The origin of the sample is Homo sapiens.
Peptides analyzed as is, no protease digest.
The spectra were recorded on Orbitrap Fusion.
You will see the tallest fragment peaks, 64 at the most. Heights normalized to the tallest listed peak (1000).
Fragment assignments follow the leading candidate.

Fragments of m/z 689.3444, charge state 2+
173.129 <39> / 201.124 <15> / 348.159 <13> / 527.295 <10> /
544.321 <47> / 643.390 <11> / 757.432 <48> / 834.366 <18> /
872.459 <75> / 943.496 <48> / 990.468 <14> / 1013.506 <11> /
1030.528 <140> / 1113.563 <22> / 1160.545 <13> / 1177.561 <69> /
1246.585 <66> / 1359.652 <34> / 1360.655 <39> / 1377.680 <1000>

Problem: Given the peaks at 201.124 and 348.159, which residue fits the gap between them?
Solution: The gap amounts to 147.035; the matching residue is methionine (M) with oxidation at residue mass 147.035.

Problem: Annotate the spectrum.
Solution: y4 (544.321), y5 +V (643.390), y6 +N (757.432), y7 +D (872.459), y8 +A (943.496), y9 +S (1030.528), y10 +M[+15.9949] (1177.561), b2 +SL (201.124), b3 +M[+15.9949] (348.159), b8 (834.366), b9 +R (990.468), b11 +QQ (1246.585), y4-NH3 (527.295), y9-NH3 (1013.506), y10-CH4SO (1113.563), y10-NH3 (1160.545), a2 (173.129), p (1377.680)

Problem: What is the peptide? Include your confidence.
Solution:
  SLM[+15.9949]SADNVRQQL	0.99

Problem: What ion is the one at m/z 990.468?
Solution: That peak, m/z 990.468, is b9: the first 9 residues (SLMSADNVR), charge 1+.

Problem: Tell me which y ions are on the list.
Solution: y4, y5, y6, y7, y8, y9 and y10.

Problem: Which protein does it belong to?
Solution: ATP-dependent RNA helicase DHX15 (DHX15, O43143), residues 653 to 664.